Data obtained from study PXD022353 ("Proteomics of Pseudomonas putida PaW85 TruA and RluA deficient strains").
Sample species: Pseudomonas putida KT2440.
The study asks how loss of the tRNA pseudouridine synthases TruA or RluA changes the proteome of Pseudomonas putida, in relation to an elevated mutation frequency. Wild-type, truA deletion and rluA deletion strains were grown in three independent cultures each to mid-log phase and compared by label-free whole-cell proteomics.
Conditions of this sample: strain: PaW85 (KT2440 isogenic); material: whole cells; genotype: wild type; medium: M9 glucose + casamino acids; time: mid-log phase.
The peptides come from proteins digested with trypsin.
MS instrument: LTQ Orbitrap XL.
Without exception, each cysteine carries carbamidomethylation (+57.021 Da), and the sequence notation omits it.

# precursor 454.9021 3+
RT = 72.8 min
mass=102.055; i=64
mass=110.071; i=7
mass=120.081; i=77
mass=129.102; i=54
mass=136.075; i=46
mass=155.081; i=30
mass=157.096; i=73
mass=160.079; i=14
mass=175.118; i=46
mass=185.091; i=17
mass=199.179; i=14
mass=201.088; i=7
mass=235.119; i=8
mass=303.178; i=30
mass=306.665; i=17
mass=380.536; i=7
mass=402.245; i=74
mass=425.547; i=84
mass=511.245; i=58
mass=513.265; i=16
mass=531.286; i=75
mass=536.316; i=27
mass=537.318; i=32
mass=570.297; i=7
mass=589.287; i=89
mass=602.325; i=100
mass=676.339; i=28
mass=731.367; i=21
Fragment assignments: {"y1 +R": 175.118, "y2 +Q": 303.178, "y3 +V": 402.245, "y5 +AE": 602.325, "y6 +E": 731.367, "b6-H2O": 513.265, "immonium E": 102.055}
Top candidate: GGTTTLTEAEVQR (0.99)
Modified residues: none | Chemical formula: C55H95N17O23 | Calculated monoisotopic mass: 1361.6787 Da | Share of listed intensity explained: 31% | Protein: Sulphite reductase hemoprotein, beta subunit (cysI, Q88KB9) | Location: 276-288 | Species: Pseudomonas putida | Precursor neutral mass: 1361.684 Da